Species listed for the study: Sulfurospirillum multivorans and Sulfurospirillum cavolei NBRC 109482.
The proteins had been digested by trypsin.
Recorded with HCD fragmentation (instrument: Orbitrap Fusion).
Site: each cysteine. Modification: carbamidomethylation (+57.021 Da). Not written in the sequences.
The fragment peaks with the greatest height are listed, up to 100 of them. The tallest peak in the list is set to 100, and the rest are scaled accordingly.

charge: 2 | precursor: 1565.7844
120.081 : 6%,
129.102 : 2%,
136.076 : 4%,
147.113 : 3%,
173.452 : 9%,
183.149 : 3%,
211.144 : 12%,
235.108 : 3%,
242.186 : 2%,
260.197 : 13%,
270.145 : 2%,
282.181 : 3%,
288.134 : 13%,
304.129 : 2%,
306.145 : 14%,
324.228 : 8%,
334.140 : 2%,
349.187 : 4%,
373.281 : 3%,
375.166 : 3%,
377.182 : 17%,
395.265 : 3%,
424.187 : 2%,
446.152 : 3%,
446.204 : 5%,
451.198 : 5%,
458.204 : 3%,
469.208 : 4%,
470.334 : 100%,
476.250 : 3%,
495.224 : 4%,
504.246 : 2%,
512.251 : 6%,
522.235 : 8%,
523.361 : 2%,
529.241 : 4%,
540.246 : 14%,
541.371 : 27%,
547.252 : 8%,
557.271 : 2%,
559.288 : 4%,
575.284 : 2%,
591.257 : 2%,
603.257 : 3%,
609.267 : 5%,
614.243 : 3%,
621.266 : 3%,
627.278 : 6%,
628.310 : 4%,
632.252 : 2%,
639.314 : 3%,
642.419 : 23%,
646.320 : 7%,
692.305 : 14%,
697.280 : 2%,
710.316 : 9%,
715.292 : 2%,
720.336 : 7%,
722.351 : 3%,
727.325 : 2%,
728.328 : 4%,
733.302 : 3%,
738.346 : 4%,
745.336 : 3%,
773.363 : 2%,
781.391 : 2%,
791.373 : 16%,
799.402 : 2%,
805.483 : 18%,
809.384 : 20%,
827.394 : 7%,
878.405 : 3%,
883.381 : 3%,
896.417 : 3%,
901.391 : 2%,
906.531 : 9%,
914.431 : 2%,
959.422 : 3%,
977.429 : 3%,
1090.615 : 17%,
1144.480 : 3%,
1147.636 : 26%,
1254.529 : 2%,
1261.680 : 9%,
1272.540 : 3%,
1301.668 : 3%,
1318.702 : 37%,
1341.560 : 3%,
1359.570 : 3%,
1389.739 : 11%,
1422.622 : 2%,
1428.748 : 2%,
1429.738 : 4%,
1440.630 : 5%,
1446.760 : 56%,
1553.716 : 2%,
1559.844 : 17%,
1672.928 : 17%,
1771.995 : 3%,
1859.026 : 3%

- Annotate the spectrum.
  imm(F) 120.08, y1-18 129.10, imm(Y) 136.08, y1 147.11, int(PL-28) 183.15, int(PL) 211.14, int(SF) 235.11, y2-18 242.19, y2 260.20, int(TAP) 270.15, int(APL) 282.18, b3-18 288.13, b3 306.15, int(PLI) 324.23, a4 349.19, y3 373.28, b4 377.18, int(APLI) 395.27, int(SDDQ) 446.15, int(SFAY) 469.21, y4 470.33, a5 512.25, b5-18 522.24, b5 540.25, y5 541.37, b6-18 609.27, b6 627.28, y6 642.42, b7-18 710.32, b7 728.33, a8 799.40, y7 805.48, b8-18 809.38, b8 827.39, b9-18 896.42, y8 906.53, b9 914.43, y10 1090.62, b11 1144.48, y11 1147.64, b12-18 1254.53, y12 1261.68, b12 1272.54, y13-17 1301.67, y13 1318.70, b13-18 1341.56, b13 1359.57, y14 1389.74, y15-18 1428.75, y15-17 1429.74, b14-18 1440.63, y15 1446.76, b15-18 1553.72, y16 1559.84, y17 1672.93, y18 1772.00, y19 1859.03

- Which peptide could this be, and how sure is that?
  ASFAYSTVSDDQSVLLGAGNGPSTYTAPLIK
Confidence: firm

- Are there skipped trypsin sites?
  None present.

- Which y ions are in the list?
  y1, y2, y3, y4, y5, y6, y7, y8, y10, y11, y12, y13, y14, y15, y16, y17, y18 and y19.